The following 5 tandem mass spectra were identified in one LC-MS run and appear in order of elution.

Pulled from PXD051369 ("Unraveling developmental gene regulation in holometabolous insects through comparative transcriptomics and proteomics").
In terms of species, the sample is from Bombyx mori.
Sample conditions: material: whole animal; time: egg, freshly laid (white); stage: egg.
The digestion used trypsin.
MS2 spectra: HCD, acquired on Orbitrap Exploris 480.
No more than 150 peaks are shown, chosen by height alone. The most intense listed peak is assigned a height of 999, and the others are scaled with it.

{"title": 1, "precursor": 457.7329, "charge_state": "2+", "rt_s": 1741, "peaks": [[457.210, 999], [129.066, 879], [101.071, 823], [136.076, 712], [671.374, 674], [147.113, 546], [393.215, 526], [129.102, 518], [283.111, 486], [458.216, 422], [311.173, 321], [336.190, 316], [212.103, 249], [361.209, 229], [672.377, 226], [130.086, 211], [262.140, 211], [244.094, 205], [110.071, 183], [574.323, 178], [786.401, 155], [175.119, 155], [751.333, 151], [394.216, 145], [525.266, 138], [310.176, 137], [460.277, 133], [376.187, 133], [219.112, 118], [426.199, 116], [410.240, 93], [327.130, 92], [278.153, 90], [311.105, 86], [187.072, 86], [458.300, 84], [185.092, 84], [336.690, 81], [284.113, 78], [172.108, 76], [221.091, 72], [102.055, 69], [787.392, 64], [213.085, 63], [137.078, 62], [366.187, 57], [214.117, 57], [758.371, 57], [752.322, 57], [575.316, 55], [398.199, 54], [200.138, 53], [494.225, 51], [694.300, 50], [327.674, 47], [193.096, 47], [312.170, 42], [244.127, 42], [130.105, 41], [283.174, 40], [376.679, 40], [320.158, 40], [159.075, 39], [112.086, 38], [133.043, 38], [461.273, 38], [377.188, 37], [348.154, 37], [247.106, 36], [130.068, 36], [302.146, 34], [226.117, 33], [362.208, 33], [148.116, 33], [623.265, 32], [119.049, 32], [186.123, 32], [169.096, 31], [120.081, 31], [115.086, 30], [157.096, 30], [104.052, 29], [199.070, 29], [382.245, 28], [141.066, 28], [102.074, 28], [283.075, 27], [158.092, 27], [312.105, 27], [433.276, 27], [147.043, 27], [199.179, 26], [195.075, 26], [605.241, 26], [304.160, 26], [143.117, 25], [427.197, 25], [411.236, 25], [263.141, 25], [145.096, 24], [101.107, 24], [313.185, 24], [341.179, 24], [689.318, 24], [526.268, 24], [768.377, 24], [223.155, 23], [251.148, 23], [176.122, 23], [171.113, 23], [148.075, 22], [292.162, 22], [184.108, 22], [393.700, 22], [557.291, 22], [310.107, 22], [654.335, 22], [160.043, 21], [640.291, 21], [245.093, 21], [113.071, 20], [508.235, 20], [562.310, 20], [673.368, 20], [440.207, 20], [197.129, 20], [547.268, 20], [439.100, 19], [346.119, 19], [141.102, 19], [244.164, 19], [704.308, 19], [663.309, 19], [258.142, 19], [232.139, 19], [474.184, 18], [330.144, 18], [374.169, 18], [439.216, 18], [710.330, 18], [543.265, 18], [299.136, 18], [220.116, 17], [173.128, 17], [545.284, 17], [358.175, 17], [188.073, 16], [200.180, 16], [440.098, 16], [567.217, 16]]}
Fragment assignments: 129.066 -> b2, 101.071 -> a2, 671.374 -> y6, 147.113 -> y1, 129.102 -> y1-H2O, 311.173 -> internal PNV, 336.190 -> y6^2, 212.103 -> internal PN, 361.209 -> y3, 672.377 -> y6 isotope, 130.086 -> y1-NH3, 262.140 -> y2, 244.094 -> b3, 574.323 -> y5, 786.401 -> y7, 751.333 -> b8-NH3, 525.266 -> internal PNVVD, 460.277 -> y4, 426.199 -> internal DPNV, 410.240 -> internal PNVV, 327.130 -> internal DPN, 187.072 -> internal AD, 185.092 -> internal DP-CO, 336.690 -> y6^2 isotope, 213.085 -> internal DP, 214.117 -> internal NV, 327.674 -> y6-NH3^2, 244.127 -> y2-H2O, 130.105 -> y1-H2O isotope, 159.075 -> internal AD-CO, 130.068 -> b2 isotope, 362.208 -> y3 isotope, 148.116 -> y1 isotope, 186.123 -> internal NV-CO, 102.074 -> a2 isotope, 263.141 -> y2 isotope, 101.107 -> imm K, 313.185 -> internal NVV, 526.268 -> internal PNVVD isotope, 184.108 -> internal PN-CO, 393.700 -> y7^2, 557.291 -> y5-NH3, 188.073 -> internal AD isotope
Proposed peptide: GADPNVVDK (99%)
Mods: none
Chemical formula: C38H63N11O15
Share of listed intensity explained: 51%
Backbone bonds with an ion: 7 of 8
Protein match: Myotrophin (101741544, A0A8R2AM00)
Stretches of unproven order: G1-A2

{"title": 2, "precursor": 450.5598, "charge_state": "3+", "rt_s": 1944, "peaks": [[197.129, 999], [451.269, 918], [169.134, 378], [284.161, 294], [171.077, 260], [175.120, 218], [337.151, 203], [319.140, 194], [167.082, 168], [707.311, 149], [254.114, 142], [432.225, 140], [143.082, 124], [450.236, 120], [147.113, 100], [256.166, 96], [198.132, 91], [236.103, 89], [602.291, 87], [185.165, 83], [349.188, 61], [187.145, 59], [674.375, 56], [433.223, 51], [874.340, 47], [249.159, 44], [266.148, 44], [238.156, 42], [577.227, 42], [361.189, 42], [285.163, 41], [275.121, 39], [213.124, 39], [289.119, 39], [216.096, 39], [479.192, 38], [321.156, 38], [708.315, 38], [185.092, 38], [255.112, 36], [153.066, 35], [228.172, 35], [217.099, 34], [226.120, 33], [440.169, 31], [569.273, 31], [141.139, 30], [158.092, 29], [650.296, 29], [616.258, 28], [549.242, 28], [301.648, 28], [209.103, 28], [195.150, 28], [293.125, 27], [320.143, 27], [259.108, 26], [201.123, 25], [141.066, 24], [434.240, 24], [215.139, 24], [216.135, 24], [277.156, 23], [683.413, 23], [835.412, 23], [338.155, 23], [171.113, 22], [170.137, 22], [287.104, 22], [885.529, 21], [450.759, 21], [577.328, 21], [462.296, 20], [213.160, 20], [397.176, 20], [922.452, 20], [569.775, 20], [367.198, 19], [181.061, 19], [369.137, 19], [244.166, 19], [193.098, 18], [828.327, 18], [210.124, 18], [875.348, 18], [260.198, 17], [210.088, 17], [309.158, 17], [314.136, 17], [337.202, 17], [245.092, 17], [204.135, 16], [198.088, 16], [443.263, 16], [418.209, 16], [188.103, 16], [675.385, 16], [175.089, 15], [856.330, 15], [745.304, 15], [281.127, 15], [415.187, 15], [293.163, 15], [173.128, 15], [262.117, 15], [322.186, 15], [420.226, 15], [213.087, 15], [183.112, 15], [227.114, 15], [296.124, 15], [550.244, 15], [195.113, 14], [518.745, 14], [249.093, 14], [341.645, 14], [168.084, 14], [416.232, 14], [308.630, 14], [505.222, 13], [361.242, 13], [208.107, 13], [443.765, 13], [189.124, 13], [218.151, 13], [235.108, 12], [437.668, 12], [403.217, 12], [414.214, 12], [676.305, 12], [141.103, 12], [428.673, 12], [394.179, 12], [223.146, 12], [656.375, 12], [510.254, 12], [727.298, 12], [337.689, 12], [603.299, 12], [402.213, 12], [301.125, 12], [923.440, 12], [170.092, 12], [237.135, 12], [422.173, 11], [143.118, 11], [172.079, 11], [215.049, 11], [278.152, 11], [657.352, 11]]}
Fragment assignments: 147.113 -> y1, 602.291 -> b11^2, 674.375 -> y6, 577.227 -> b5, 289.119 -> b5^2, 440.169 -> b4, 577.328 -> y5, 462.296 -> y4, 369.137 -> b3, 260.198 -> y2, 361.242 -> y3, 676.305 -> b6, 656.375 -> y6-H2O, 337.689 -> y6^2, 657.352 -> y6-NH3
Proposed peptide: AC(cam)HAHVPDTTLK (90%)
Mods: carbamidomethylation on C2
Chemical formula: C57H92N18O18S
Share of listed intensity explained: 6%
Backbone bonds with an ion: 9 of 11
Stretches of unproven order: A1-H3

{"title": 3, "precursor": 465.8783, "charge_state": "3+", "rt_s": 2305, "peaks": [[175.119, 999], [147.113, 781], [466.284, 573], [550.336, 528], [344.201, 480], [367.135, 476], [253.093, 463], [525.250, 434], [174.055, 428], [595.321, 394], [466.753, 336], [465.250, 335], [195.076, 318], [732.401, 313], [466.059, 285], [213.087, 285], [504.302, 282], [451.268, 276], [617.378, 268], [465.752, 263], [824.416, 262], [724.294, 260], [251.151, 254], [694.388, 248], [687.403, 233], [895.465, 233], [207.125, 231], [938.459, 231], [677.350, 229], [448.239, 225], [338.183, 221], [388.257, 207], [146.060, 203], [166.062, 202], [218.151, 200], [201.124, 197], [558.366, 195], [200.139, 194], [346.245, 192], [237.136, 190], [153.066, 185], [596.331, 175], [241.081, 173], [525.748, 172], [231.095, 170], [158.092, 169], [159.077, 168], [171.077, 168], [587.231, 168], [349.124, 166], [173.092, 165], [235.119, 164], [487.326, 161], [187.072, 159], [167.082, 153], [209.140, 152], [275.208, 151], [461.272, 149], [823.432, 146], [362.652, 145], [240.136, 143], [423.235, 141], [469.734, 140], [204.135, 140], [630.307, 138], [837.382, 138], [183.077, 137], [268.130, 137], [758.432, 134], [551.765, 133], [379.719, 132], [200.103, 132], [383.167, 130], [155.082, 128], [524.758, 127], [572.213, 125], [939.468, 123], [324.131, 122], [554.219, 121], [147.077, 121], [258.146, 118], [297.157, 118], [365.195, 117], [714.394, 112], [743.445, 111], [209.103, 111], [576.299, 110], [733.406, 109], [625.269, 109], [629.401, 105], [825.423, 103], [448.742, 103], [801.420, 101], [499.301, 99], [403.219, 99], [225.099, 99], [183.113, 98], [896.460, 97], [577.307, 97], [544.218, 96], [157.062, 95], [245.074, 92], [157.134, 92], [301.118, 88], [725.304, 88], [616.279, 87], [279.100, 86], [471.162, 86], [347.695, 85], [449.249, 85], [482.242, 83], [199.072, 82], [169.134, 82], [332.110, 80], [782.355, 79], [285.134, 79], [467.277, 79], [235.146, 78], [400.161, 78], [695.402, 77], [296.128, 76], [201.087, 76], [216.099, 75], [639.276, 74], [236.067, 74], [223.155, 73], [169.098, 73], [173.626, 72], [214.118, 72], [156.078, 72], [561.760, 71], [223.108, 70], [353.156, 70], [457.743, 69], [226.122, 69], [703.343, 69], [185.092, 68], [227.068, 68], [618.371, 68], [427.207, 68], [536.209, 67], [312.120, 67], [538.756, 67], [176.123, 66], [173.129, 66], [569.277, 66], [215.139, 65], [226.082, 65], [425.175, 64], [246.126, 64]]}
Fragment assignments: 175.119 -> y1, 724.294 -> y5, 158.092 -> y1-NH3, 587.231 -> y4, 362.652 -> y5^2, 837.382 -> y6, 561.760 -> y9^2, 427.207 -> y3, 176.123 -> y1 isotope, 246.126 -> a2
Proposed peptide: LC(cam)DGILHC(cam)HDR (85%)
Mods: carbamidomethylation on C2 and carbamidomethylation on C8
Chemical formula: C56H90N20O18S2
Share of listed intensity explained: 9%
Backbone bonds with an ion: 6 of 10
Protein match: Serine protease nudel (692672, A0A8R2C6P3)
Stretches of unproven order: L1-C2, D3-I5, H9-D10

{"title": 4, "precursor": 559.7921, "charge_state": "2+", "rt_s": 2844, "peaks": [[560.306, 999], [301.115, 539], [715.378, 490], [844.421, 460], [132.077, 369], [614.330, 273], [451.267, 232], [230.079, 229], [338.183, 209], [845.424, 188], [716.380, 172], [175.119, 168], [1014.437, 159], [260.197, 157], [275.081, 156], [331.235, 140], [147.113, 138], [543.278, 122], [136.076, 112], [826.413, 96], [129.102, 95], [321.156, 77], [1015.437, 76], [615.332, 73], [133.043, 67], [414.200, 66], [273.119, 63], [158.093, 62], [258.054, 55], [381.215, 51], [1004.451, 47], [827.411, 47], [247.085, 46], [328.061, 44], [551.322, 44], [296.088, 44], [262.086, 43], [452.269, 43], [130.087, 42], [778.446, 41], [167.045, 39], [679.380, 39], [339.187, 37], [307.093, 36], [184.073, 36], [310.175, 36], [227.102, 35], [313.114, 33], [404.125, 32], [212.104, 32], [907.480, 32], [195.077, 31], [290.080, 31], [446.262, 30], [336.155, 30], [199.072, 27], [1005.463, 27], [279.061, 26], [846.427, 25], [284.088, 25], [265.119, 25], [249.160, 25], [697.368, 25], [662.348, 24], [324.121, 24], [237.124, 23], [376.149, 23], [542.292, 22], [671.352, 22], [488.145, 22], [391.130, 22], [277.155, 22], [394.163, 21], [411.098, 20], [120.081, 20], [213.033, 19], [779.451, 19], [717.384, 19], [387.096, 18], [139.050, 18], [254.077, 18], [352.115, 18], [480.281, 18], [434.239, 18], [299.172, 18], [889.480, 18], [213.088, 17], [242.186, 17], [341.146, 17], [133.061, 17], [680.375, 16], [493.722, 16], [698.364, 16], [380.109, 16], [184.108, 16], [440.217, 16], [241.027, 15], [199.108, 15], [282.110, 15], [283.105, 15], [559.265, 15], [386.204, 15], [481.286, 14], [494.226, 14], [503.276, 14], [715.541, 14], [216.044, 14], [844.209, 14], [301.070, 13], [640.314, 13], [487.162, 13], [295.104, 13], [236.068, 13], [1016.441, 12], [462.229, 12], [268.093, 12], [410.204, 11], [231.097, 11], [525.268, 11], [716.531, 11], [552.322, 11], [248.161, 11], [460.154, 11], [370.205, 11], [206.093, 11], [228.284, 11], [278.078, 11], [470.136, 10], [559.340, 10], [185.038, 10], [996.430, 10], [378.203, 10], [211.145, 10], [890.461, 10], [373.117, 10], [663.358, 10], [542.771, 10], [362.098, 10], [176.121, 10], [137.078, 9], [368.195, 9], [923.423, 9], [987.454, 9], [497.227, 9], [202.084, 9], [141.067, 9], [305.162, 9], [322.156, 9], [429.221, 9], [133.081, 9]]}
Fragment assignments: 147.113 -> y1, 136.076 -> imm Y, 129.102 -> y1-H2O, 381.215 -> y3, 551.322 -> y5, 130.087 -> y1-NH3, 778.446 -> y7, 679.380 -> y6, 310.175 -> y2, 212.104 -> b2, 907.480 -> y8, 195.077 -> b2-NH3, 662.348 -> y6-NH3, 324.121 -> b3-NH3, 779.451 -> y7 isotope, 480.281 -> y4, 889.480 -> y8-H2O, 341.146 -> b3, 184.108 -> a2, 440.217 -> b4, 552.322 -> y5 isotope, 890.461 -> y8-NH3, 137.078 -> imm Y isotope
Proposed peptide: NPEVQAVAYK (90%)
Mods: none
Chemical formula: C50H79N13O16
Share of listed intensity explained: 10%
Backbone bonds with an ion: 8 of 9
Protein match: Uridine 5'-monophosphate synthase (692850, Q2F642)
Stretches of unproven order: N1-P2
Probably mixed in: NC(cam)ETYIYR, charge 2, m/z 559.75; its peaks: 175.119 -> y1, 275.081 -> b2, 338.183 -> y2, 404.125 -> b3, 451.267 -> y3, 614.330 -> y4, 715.378 -> y5, 844.421 -> y6, 1004.451 -> y7

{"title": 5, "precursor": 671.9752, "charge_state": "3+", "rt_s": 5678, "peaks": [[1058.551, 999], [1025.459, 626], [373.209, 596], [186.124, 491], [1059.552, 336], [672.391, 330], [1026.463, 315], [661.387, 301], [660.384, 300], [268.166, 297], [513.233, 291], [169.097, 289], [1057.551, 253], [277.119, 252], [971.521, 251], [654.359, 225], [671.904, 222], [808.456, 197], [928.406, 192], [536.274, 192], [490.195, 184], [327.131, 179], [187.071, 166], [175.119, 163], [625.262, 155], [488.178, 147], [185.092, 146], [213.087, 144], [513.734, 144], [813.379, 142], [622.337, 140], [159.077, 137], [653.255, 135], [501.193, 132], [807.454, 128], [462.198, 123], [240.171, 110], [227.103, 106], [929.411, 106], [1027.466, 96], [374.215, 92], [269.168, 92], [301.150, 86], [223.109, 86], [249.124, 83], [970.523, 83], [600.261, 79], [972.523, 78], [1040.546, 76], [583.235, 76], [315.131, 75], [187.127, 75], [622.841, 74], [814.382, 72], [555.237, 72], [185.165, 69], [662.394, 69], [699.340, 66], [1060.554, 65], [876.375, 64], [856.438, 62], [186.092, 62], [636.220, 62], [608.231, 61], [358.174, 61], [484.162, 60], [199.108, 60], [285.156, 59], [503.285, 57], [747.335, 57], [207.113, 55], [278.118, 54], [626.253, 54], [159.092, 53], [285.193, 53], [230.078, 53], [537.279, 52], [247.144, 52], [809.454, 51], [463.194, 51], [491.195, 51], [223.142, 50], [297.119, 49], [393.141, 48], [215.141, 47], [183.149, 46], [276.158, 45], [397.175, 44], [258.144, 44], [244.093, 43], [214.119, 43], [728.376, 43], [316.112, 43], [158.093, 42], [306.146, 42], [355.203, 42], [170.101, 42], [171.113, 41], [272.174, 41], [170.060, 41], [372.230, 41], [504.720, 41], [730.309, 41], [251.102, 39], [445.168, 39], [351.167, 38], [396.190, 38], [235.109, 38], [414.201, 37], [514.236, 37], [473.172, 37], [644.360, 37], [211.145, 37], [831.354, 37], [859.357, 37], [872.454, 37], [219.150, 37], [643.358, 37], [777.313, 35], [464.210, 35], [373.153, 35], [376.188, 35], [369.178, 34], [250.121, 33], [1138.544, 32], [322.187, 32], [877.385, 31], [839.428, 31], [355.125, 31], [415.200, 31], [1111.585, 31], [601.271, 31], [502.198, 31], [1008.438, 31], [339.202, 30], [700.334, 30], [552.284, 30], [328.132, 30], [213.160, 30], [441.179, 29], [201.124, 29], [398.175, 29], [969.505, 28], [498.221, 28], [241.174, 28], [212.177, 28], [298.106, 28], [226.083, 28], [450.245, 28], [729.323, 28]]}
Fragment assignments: 1025.459 -> y8, 373.209 -> y3, 1026.463 -> y8 isotope, 513.233 -> y8^2, 928.406 -> y7, 536.274 -> y4, 490.195 -> internal PDNY, 327.131 -> internal PDN, 187.071 -> b2, 513.734 -> y8^2 isotope, 813.379 -> y6, 159.077 -> a2, 653.255 -> internal PDNYY, 501.193 -> b5, 929.411 -> y7 isotope, 1027.466 -> y8 2nd isotope, 374.215 -> y3 isotope, 600.261 -> b6, 583.235 -> b6-NH3, 315.131 -> internal ENA, 814.382 -> y6 isotope, 699.340 -> y5, 876.375 -> b8, 358.174 -> internal VFE-H2O, 484.162 -> b5-NH3, 285.156 -> internal NAV, 747.335 -> b7, 537.279 -> y4 isotope, 491.195 -> internal PDNY isotope, 297.119 -> internal ENA-H2O, 393.141 -> internal DNY, 276.158 -> y2, 258.144 -> y2-H2O, 316.112 -> b3, 355.203 -> y3-H2O, 504.720 -> y8-NH3^2, 730.309 -> b7-NH3, 414.201 -> internal ENAV, 514.236 -> y8^2 2nd isotope, 859.357 -> b8-NH3, 376.188 -> internal VFE, 1138.544 -> y9, 877.385 -> b8 isotope, 502.198 -> b5 isotope, 1008.438 -> y8-NH3, 328.132 -> internal PDN isotope, 441.179 -> internal NYY, 298.106 -> b3-H2O, 729.323 -> b7-H2O
Proposed peptide: GEENAVFEIPDNYYPEK (99%)
Mods: none
Chemical formula: C91H128N20O32
Share of listed intensity explained: 35%
Backbone bonds with an ion: 13 of 16
Stretches of unproven order: G1-E2, N4-A5, E16-K17